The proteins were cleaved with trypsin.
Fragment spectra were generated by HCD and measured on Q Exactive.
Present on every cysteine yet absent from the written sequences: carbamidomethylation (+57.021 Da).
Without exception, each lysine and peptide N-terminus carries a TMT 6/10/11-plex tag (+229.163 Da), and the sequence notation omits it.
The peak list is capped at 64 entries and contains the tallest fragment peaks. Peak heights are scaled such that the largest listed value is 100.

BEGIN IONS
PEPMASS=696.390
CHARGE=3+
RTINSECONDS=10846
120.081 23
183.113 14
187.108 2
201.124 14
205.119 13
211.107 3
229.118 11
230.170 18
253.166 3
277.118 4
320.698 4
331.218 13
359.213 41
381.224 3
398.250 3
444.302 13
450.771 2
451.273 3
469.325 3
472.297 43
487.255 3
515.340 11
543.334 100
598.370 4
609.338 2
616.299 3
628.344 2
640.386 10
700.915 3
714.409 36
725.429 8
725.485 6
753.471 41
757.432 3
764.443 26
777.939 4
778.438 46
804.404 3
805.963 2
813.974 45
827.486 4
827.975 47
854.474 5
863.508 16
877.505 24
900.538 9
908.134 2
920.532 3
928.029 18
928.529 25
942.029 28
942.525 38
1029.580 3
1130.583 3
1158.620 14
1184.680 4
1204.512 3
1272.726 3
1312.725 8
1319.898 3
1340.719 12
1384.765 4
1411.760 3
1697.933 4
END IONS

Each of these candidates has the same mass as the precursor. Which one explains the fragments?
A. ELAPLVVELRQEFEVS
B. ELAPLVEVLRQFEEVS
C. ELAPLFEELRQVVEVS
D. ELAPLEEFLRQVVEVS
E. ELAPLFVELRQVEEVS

Answer: C (ELAPLFEELRQVVEVS). Matches (b and y ions) = 8 for A, 8 for B, 14 for C, 12 for D and 9 for E.

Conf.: confident, 99%
Fragment ions: {"120.081": "F immonium", "187.108": "y2-H2O", "201.124": "internal VE-CO", "205.119": "y2", "211.107": "internal VE-H2O", "229.118": "internal VE", "230.170": "intact tag", "277.118": "internal FE", "331.218": "a1", "359.213": "b1", "398.250": "internal LRQ", "444.302": "a2", "472.297": "b2", "487.255": "internal PLFE", "515.340": "a3", "543.334": "b3", "616.299": "internal PLFEE", "640.386": "b4", "714.409": "b10++", "753.471": "b5", "778.438": "b11++", "827.975": "b12++", "877.505": "b13++", "900.538": "b6", "942.029": "b14++", "942.525": "b14++ M+1", "1029.580": "b7", "1158.620": "b8"}